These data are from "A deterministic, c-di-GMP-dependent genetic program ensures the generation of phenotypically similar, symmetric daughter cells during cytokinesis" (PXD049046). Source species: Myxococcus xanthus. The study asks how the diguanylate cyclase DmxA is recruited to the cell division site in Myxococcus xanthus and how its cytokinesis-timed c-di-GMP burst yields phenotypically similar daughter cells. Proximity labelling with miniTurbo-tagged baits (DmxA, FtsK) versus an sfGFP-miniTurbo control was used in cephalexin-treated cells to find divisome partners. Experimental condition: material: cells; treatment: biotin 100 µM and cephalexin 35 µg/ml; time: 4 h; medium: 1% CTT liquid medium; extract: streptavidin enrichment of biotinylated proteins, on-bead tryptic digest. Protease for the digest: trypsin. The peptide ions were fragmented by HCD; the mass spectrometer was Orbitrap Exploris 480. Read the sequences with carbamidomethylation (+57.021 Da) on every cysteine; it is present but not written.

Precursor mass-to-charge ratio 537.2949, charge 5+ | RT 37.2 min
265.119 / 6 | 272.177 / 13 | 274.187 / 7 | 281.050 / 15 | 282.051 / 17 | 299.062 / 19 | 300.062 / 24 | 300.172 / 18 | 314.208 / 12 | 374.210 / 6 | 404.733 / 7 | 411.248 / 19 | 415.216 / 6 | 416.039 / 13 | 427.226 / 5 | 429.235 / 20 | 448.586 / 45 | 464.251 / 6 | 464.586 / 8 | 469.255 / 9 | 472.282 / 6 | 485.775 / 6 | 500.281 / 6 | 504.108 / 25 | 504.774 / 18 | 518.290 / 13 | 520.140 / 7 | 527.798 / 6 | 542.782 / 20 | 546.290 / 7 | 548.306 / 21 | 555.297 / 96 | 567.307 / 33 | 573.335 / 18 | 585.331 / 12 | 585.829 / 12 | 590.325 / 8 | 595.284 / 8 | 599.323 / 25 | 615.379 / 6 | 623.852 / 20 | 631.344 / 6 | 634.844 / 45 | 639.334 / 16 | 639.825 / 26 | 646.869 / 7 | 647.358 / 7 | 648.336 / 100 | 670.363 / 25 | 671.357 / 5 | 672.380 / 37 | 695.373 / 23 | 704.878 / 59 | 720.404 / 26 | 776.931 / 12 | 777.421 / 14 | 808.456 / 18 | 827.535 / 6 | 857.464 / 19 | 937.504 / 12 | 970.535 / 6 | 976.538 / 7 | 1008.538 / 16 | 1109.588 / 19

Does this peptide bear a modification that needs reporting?
Negative.

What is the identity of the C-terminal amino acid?
It is arginine (R).

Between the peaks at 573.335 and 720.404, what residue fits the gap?
The gap is 147.069, which matches phenylalanine (F), residue mass 147.068.

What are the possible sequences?
YTVKPGPHFGLAAPLYLHFTSPIR (prob. 99%)

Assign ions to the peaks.
265.12 → b2
374.21 → int. PLY
429.24 → y7^2
448.59 → y11^3
472.28 → y4
485.78 → y8^2
542.78 → b10^2
567.31 → y9^2
573.34 → y5
590.33 → b11-H2O^2
599.32 → b11^2
623.85 → y10^2
634.84 → b12^2
647.36 → y17^3
670.36 → b13^2
672.38 → y11^2
720.40 → y6
857.46 → y7
970.54 → y8
Probably mixed in: SLLWTAELFHHVR, 3+, precursor 536.96. Ions: y2 274.19, b3 314.21, y3 411.25, y4 548.31, y5 695.37, y6 808.46, y7 937.50, y8 1008.54, y9 1109.59